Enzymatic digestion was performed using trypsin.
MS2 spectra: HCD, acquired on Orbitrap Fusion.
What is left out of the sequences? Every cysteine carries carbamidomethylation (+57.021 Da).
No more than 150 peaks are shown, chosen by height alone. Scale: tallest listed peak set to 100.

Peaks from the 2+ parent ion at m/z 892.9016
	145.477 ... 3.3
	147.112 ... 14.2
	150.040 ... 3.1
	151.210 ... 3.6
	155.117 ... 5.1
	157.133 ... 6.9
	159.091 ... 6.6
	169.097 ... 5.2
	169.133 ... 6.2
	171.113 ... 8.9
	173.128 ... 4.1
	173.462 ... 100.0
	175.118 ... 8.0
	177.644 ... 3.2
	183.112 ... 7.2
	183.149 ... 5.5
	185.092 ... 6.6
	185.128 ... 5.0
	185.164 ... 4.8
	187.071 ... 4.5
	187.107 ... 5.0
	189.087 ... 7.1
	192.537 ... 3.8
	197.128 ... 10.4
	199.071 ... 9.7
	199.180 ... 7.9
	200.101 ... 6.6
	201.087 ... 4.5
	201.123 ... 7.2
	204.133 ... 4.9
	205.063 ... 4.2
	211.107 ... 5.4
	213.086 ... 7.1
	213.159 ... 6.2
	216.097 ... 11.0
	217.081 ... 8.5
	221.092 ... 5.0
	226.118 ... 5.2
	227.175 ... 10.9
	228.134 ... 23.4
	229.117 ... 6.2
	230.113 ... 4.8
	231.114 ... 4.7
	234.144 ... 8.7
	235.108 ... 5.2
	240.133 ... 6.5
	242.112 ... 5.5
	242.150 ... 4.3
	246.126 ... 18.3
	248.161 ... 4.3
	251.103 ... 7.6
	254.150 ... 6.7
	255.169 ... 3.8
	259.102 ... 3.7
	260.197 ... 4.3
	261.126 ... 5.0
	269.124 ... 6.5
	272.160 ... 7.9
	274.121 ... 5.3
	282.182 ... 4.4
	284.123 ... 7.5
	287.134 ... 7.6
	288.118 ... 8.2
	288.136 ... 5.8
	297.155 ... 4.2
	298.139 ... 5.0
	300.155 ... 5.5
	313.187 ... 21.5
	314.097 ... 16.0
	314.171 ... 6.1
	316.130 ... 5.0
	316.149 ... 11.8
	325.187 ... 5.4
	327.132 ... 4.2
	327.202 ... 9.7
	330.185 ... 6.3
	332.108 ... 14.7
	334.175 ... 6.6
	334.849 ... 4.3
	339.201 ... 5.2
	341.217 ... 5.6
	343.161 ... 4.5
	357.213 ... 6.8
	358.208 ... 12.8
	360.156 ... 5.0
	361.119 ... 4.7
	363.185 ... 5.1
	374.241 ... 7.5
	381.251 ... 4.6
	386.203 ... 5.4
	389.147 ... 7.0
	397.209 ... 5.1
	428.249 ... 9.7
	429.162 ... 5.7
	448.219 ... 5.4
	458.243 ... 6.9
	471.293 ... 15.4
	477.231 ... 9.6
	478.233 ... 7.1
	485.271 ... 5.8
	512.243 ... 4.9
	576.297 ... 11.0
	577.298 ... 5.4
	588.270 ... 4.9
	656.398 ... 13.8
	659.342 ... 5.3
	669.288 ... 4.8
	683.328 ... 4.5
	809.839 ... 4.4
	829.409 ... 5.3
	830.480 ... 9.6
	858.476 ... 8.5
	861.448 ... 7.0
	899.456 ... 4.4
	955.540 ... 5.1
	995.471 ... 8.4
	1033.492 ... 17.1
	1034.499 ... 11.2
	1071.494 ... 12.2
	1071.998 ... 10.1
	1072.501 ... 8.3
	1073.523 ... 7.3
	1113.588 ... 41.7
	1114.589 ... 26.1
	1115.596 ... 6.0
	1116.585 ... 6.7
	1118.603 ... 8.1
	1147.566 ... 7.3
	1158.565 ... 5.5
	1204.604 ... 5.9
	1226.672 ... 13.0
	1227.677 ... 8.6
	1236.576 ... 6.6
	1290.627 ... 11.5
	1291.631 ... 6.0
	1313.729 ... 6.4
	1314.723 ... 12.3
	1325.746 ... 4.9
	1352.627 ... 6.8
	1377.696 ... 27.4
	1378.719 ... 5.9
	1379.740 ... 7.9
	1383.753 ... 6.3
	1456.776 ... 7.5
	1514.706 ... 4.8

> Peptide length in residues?
16 residues long.

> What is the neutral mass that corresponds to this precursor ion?
Evaluating 2 × (m/z − 1.00728) gives 1783.789 Da.

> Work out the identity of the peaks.
147.112: y1 | 159.091: imm. W | 189.087: a2 | 199.071: b2-H2O | 217.081: b2 | 234.144: y2 | 314.097: b3-H2O | 332.108: b3 | 363.185: y3 | 477.231: y4 | 576.297: y5 | 577.298: y5 isotope | 861.448: y7 | 1033.492: y9 | 1034.499: y9 isotope | 1290.627: y12 | 1291.631: y12 isotope

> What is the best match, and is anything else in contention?
DTDYSGLGDWVVNESK
Conf.: 99%

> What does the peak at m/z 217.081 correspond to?
The annotation at m/z 217.081 is b2, which stands for the first 2 residues (DT), charge 1+.